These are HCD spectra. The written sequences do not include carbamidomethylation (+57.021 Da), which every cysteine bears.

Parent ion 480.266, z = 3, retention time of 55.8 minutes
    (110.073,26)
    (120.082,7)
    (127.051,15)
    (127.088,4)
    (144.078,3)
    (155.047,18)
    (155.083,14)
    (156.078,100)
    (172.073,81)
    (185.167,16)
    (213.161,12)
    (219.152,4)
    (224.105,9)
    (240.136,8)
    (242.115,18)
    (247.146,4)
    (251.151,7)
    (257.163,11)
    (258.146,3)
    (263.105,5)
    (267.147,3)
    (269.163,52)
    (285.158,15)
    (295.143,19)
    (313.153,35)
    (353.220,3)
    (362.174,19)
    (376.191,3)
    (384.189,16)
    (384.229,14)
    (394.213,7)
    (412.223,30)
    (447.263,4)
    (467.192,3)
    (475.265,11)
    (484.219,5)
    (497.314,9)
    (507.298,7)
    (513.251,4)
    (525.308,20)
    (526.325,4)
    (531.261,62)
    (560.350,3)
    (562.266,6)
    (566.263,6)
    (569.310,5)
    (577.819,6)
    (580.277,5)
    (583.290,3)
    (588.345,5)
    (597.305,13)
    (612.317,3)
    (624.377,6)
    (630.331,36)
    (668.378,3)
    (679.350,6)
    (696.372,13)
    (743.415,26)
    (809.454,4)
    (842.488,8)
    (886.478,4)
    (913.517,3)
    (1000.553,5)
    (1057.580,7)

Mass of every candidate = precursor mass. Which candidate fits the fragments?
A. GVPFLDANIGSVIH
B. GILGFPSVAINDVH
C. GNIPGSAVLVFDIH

Option C, GNIPGSAVLVFDIH. b and y ions that find a matching peak: 2 for A, 4 for B and 16 for C.

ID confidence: confident
Labelled peaks: {"110.073": "imm H", "120.082": "imm F", "127.088": "internal PG-CO", "144.078": "a2", "155.047": "b2-NH3", "155.083": "internal PG", "156.078": "y1", "172.073": "b2", "185.167": "internal VL-CO", "213.161": "internal VL", "219.152": "internal VF-CO", "224.105": "internal PGS-H2O", "240.136": "internal SAV-H2O", "242.115": "internal PGS", "247.146": "internal VF", "251.151": "y2-H2O", "257.163": "a3", "258.146": "internal SAV", "263.105": "internal FD", "267.147": "b3-H2O", "269.163": "y2", "285.158": "b3", "313.153": "internal PGSA", "362.174": "internal VFD", "376.191": "internal FDI", "384.189": "y3", "412.223": "internal PGSAV", "513.251": "y4-H2O", "525.308": "internal PGSAVL", "531.261": "y4", "569.310": "a7", "577.819": "y11²⁺", "580.277": "b7-NH3", "597.305": "b7", "612.317": "y5-H2O", "630.331": "y5", "668.378": "a8", "679.350": "b8-NH3", "696.372": "b8", "743.415": "y6", "809.454": "b9", "842.488": "y7", "913.517": "y8", "1000.553": "y9", "1057.580": "y10"}